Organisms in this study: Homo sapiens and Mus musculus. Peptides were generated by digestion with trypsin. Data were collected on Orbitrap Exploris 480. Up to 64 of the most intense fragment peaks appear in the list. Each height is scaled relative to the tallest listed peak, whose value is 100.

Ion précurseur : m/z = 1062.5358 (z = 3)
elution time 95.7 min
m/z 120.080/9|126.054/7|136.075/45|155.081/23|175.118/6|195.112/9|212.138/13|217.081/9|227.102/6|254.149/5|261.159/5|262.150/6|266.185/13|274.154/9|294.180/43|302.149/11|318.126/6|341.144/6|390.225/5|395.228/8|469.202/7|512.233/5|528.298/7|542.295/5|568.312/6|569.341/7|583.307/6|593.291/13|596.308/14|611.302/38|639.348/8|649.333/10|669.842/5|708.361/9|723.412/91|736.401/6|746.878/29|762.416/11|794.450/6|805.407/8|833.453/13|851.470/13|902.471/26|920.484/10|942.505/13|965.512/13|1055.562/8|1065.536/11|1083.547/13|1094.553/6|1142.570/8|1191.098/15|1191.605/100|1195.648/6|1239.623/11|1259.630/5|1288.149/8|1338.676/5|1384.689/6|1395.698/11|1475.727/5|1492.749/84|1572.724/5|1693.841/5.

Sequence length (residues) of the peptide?
Number of residues: 31.

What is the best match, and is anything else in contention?
SETPPVPPPPPYLASYPGFPENGAPGPPISR [high]

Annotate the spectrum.
F immonium (120.08), Y immonium (136.08), PG internal (155.08), y(1)+ (175.12), PP internal (195.11), b(2)+ (217.08), PE internal (227.10), y(2)+ (262.15), PPV internal (294.18), PGF internal (302.15), b(3)+ (318.13), PEN internal (341.14), TPPV internal (395.23), PENGA internal (469.20), b(5)+ (512.23), PPYLA internal (542.30), PPPYL internal (568.31), y(5)+ (569.34), a(6)+ (583.31), b(6)-H2O+ (593.29), y(12)++ (596.31), b(6)+ (611.30), PPPYLA internal (639.35), PPPPPY internal (649.33), y(13)++ (669.84), b(7)+ (708.36), y(7)+ (723.41), y(15)++ (746.88), y(8)+ (794.45), b(8)+ (805.41), y(9)-H2O+ (833.45), y(9)+ (851.47), y(10)+ (965.51), y(11)+ (1094.55), y(22)++ (1142.57), y(23)++ (1191.10), y(12)+ (1191.61), y(24)++ (1239.62), b(12)+ (1259.63), y(25)++ (1288.15), y(13)+ (1338.68), y(14)+ (1395.70), y(15)-NH3+ (1475.73), y(15)+ (1492.75), b(16)+ (1693.84)

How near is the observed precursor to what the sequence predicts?
The computed m/z is 1062.5363; the error is therefore -0.4 ppm.